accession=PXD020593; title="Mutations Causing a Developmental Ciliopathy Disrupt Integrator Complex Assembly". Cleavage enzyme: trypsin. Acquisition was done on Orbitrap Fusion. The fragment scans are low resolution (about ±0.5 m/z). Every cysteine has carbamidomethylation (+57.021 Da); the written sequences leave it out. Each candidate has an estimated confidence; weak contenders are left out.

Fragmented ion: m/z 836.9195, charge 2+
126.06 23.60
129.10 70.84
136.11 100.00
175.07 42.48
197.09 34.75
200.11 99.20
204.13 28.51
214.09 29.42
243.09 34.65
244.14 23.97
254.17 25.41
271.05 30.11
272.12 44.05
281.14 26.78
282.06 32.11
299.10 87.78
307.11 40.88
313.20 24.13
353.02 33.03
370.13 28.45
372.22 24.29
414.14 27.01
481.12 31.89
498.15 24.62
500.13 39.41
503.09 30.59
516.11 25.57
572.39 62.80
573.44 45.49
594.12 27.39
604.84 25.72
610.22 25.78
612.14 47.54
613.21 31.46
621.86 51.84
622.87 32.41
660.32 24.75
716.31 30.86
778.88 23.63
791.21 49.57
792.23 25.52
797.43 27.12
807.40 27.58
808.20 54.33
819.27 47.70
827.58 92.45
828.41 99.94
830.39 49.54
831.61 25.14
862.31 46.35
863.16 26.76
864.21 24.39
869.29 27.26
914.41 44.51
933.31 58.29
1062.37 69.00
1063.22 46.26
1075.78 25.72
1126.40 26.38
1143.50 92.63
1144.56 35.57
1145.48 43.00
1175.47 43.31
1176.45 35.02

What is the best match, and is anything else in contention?
* QAVAQLEAANQELCK, probability 0.99

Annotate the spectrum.
307.11 → y2 +CK
791.21 → y6
862.31 → y7 +A
933.31 → y8 +A
1062.37 → y9 +E
1175.47 → y10 +L
200.11 → b2 +QA
299.10 → b3 +V
370.13 → b4 +A
498.15 → b5 +Q
129.10 → y1-H2O
281.14 → b3-H2O
282.06 → b3-NH3
481.12 → b5-NH3
594.12 → b6-NH3
271.05 → a3
827.58 → precursor-H2O^2
792.23 → y6 M+1
863.16 → y7 M+1
1063.22 → y9 M+1
1176.45 → y10 M+1

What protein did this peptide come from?
Protein male-specific lethal-1 (msl-1, P50535, Drosophila melanogaster), residues 154 to 168; it is shared, with other genes numbering 10.

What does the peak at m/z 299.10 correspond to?
The ion b3 gives the peak at m/z 299.10; it corresponds to the first 3 residues (QAV), charge 1+.

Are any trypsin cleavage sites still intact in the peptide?
Count: 0.

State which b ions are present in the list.
b2, b3, b4 and b5.